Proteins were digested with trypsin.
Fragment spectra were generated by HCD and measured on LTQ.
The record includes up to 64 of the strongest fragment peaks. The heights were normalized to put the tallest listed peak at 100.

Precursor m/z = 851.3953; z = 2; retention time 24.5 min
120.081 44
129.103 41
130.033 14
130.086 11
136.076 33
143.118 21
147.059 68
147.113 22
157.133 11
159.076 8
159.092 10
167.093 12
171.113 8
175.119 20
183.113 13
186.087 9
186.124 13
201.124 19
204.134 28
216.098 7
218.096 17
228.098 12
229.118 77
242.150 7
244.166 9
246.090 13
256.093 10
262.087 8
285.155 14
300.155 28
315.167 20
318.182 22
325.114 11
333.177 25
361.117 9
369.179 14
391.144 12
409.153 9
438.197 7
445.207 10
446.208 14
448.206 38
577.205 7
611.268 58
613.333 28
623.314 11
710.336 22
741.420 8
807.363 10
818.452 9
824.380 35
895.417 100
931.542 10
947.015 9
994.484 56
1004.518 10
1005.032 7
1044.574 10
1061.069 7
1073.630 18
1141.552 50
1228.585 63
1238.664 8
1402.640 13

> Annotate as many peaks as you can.
147.11 y1+, 204.13 y2+, 333.18 y3+, 448.21 y4+, 611.27 y5+, 710.34 y6+, 824.38 y7+, 895.42 y8+, 994.48 y9+, 1141.55 y10+, 1228.59 y11+, 1402.64 y12+, 229.12 b2+, 300.16 b3+, 129.10 y1-H2O+, 130.09 y1-NH3+, 186.12 y2-H2O+, 315.17 y3-H2O+, 201.12 a2+, 143.12 VA-CO internal, 171.11 VA internal, 186.09 AN internal, 218.10 AC(+71.04)-CO internal, 246.09 AC(+71.04) internal, 262.09 C(+71.04)S internal, 285.16 VAN internal, 318.18 FVA internal, 361.12 DAC(+71.04) internal, 391.14 C(+71.04)SF-H2O internal, 409.15 C(+71.04)SF internal, 120.08 imm F, 136.08 imm Y

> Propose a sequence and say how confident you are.
  LDAC(+71.04)SFVANVYDEGK (highly likely, 90%)

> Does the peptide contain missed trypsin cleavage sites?
None present.

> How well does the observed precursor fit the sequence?
The mass error is +2.6 ppm, as the calculated m/z is 851.3931.